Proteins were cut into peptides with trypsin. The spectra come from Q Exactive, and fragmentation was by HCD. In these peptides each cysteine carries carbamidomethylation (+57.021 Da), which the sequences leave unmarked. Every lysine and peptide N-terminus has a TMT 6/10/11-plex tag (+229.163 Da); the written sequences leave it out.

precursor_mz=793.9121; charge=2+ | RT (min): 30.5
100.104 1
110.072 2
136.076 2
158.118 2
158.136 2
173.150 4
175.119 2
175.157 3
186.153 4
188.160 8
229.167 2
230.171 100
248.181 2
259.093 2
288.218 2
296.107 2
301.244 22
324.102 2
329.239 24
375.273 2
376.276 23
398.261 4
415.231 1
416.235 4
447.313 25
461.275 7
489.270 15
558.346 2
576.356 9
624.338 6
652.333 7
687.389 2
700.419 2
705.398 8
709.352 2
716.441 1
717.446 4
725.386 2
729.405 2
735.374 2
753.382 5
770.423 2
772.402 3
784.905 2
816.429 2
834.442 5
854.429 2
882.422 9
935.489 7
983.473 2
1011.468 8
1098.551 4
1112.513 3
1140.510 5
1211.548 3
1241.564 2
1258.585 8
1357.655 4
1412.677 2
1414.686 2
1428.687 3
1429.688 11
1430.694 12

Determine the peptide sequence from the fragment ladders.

Neutral mass 1585.810 Da (precursor m/z 793.9121, 2+).

y series (read from the C-terminus; start 19.018, water plus a proton):
y1 376.276: +357.258 = K(+229.16)
y2 447.313: +71.037 = A
y3 576.356: +129.043 = E
y4 705.398: +129.042 = E
y5 834.442: +129.044 = E
y6 935.489: +101.047 = T
y7 1098.551: +163.062 = Y
y8 1258.585: +160.034 = C(+57.02)
Interval from the last y ion to the full peptide (MH+): 328.23 = V with the terminal +229.16

b ladder as read from the N-terminus, with a proton (1.007) as the base:
b1 329.239: +328.232 = V with the terminal +229.16
b2 489.270: +160.031 = C(+57.02)
b3 652.333: +163.063 = Y
b4 753.382: +101.049 = T
b5 882.422: +129.040 = E
b6 1011.468: +129.046 = E
b7 1140.510: +129.042 = E
b8 1211.548: +71.038 = A
MH+ - H2O - last b ion: 357.26 = K(+229.16)

Record: peptide VCYTEEEAK, matched; mass 1585.806 Da, calculated.

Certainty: firm
Peak assignments: 136.076 = Y immonium, 230.171 = intact tag, 259.093 = internal EE, 296.107 = internal CY-CO, 301.244 = a1, 324.102 = internal CY, 329.239 = b1, 376.276 = y1, 447.313 = y2, 461.275 = a2, 489.270 = b2, 558.346 = y3-H2O, 576.356 = y3, 624.338 = a3, 652.333 = b3, 687.389 = y4-H2O, 705.398 = y4, 725.386 = a4, 735.374 = b4-H2O, 753.382 = b4, 784.905 = p-H2O(2+), 816.429 = y5-H2O, 834.442 = y5, 854.429 = a5, 882.422 = b5, 935.489 = y6, 983.473 = a6, 1011.468 = b6, 1098.551 = y7, 1112.513 = a7, 1140.510 = b7, 1211.548 = b8, 1241.564 = y8-NH3, 1258.585 = y8